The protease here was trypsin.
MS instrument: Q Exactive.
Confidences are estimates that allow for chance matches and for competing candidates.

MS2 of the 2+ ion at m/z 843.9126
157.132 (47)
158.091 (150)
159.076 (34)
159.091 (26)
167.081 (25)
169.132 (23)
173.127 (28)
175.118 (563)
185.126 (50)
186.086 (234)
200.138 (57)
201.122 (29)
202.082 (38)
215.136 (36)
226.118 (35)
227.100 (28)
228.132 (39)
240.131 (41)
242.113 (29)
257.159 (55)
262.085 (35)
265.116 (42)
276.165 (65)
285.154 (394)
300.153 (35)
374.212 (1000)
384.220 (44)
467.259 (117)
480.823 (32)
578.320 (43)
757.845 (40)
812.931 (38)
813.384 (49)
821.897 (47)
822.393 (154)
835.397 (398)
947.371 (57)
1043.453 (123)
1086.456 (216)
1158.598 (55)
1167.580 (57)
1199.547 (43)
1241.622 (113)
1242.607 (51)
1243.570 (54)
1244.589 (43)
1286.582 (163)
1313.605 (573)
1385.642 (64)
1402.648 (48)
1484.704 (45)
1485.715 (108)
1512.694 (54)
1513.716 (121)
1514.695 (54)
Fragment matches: no ion series assigned
Top candidate: unassigned